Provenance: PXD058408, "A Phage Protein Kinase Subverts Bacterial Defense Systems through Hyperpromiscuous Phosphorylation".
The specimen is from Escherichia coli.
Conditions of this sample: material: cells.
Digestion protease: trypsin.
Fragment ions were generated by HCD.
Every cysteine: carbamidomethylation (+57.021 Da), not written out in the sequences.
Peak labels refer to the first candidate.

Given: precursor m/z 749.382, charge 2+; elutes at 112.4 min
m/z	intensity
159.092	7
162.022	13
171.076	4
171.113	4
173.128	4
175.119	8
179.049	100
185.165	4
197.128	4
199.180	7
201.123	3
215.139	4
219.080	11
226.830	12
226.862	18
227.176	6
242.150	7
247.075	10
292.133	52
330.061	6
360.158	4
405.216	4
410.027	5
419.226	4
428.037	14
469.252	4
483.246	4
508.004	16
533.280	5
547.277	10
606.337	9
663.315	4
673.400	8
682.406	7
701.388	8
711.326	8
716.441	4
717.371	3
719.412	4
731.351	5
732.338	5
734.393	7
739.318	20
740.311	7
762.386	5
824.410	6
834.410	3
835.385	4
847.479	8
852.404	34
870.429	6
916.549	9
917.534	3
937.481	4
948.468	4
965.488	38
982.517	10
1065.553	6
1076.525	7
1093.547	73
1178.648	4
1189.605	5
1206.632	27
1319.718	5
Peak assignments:
179.049  y1 +C
292.133  y2 +L
405.216  y3 +I
533.280  y4 +Q
247.075  b2 +DM
360.158  b3 +I
739.318  b6 +QNH
852.404  b7 +L
965.488  b8 +L
483.246  b8²⁺
1093.547  b9 +Q
547.277  b9²⁺
1206.632  b10 +I
1319.718  b11 +L
948.468  b8-NH3
1076.525  b9-NH3
1189.605  b10-NH3
219.080  a2
711.326  a6
824.410  a7
1065.553  a9
199.180  internal LL-CO
227.176  internal LL
242.150  internal IQ
Proposed peptide: DMIQNHLLQILC
P(correct): 99%
Modified residues: only the fixed ones
Elemental formula: C64H108N18O19S2
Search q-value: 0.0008
Protein match: Glucose-6-phosphate 1-dehydrogenase (zwf, Q8XCJ6)
Organism: Escherichia coli
Precursor neutral mass: 1496.749 Da
Termini: one end was not made by the enzyme
Order not fixed by the main ion series: D1-M2, Q4-H6